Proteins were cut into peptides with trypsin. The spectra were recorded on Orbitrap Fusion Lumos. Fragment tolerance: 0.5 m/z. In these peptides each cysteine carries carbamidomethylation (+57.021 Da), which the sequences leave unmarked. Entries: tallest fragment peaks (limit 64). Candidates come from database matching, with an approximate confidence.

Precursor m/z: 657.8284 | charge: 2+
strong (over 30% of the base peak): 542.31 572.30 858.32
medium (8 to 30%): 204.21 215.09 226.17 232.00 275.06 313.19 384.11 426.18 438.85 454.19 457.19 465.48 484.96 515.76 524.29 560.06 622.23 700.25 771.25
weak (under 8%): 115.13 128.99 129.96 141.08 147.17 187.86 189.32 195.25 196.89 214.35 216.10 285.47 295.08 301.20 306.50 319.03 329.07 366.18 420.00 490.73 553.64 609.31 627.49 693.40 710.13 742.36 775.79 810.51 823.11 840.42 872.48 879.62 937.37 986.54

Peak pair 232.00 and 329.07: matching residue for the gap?
Measured gap 97.07 versus residue mass 97.05: a match to proline (P).

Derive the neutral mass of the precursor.
1313.642 Da; that is (m/z − 1.00728) times 2.

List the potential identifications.
ACPQSAKPPSGSK
Match probability: 0.99

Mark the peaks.
y1-H2O = 128.99, y1-NH3 = 129.96, y1 = 147.17, a2 = 204.21, b2 = 232.00, a3 = 301.20, b3 = 329.07, b4 or y5-H2O = 457.19, y10-H2O^2+ = 484.96, y11^2+ = 542.31, y6 = 572.30, y12^2+ = 622.23, y7 = 700.25, y8 = 771.25, y9 = 858.32, b9 = 937.37, y10 = 986.54

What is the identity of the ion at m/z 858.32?
Ion: y9. m/z: 858.32. Corresponds to the last 9 residues (SAKPPSGSK), charge 1+.

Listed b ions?
b2, b3 and b9.

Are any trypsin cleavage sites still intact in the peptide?
Zero missed sites.